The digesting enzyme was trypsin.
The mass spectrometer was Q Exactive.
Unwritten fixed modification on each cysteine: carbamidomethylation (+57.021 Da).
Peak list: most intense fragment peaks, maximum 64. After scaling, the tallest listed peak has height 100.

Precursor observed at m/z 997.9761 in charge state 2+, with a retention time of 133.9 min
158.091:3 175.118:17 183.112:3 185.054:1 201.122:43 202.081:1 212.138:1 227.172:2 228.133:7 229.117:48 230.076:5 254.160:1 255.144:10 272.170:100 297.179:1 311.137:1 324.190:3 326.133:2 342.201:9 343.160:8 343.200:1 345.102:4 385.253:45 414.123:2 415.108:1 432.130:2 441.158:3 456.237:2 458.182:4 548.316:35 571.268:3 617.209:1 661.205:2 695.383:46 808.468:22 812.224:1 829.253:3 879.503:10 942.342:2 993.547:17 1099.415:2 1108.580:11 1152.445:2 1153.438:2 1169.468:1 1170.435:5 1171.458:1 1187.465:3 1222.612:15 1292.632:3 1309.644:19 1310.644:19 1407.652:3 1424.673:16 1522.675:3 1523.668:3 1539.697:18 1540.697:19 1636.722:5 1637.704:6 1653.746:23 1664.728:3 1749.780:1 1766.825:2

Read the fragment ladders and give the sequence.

Precursor at m/z 997.9761 and 2+, hence neutral mass 1993.938 Da.

y series read C-terminus first; origin at water plus a proton (19.018):
y1 175.118: +156.100 = R
y2 272.170: +97.052 = P
y3 385.253: +113.083 = L/I
y4 548.316: +163.063 = Y
y5 695.383: +147.067 = F
y6 808.468: +113.085 = L/I
y7 879.503: +71.035 = A
y8 993.547: +114.044 = N
y9 1108.580: +115.033 = D
y10 1222.612: +114.032 = N
y11 1309.644: +87.032 = S
y12 1424.673: +115.029 = D
y13 1539.697: +115.024 = D
y14 1653.746: +114.049 = N
y15 1766.825: +113.079 = L/I
Gap between the last y ion and the whole peptide (MH+): 228.12 = a mass that would fit D + L/I, or E + V

b series read N-terminus first; origin at a proton (1.007):
b2 229.117: +228.110 = a mass that would fit D + L/I, or E + V, or M + P
b3 342.201: +113.084 = L/I
b5 571.268: +229.067 = a mass that would fit D + N
b(n) 1187.465: +616.197 = a gap (residues unknown)

From these steps alone: [228.110 Da]LNDDSNDNALFYLPR. L is written for L/I.

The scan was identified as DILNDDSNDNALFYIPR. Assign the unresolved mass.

Gap 228.110 -> DI (228.111)
The peptide's calculated mass is 1993.938 Da.

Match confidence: 99%
Fragment assignments: 175.118 (y1) | 272.170 (y2) | 385.253 (y3) | 548.316 (y4) | 695.383 (y5) | 808.468 (y6) | 879.503 (y7) | 993.547 (y8) | 1108.580 (y9) | 1222.612 (y10) | 1309.644 (y11) | 1424.673 (y12) | 1539.697 (y13) | 1653.746 (y14) | 1766.825 (y15) | 229.117 (b2) | 342.201 (b3) | 571.268 (b5) | 1187.465 (b11) | 158.091 (y1-NH3) | 254.160 (y2-H2O) | 255.144 (y2-NH3) | 1407.652 (y12-NH3) | 1522.675 (y13-NH3) | 1636.722 (y14-NH3) | 324.190 (b3-H2O) | 1099.415 (b10-NH3) | 1169.468 (b11-H2O) | 201.122 (a2) | 202.081 (internal SN) | 227.172 (internal IL) | 228.133 (internal LN) | 230.076 (internal ND) | 311.137 (internal FY) | 343.160 (internal LND) | 345.102 (internal NDD) | 432.130 (internal NDDS) | 458.182 (internal LNDD) | 1310.644 (y11 M+1) | 1523.668 (y13-NH3 M+1) | 1540.697 (y13 M+1)